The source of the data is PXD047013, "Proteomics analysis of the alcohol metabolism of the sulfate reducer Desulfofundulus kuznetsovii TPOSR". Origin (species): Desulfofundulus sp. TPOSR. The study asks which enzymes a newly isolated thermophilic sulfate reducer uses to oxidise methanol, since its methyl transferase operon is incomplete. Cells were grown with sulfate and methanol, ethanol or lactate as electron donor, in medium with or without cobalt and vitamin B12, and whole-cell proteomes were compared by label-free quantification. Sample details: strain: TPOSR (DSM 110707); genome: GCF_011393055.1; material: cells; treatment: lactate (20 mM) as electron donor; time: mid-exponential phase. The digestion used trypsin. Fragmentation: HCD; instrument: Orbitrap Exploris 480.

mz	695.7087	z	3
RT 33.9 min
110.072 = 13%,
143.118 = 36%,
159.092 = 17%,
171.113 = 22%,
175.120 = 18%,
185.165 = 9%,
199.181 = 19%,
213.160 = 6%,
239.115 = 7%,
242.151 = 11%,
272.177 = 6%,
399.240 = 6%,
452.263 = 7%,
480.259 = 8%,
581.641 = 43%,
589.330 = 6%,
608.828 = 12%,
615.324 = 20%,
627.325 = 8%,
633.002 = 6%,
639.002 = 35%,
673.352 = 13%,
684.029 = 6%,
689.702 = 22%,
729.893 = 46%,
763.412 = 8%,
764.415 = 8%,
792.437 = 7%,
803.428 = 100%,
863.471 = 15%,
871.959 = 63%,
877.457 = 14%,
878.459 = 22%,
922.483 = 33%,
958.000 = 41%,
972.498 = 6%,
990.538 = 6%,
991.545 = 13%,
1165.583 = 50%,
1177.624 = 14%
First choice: unidentified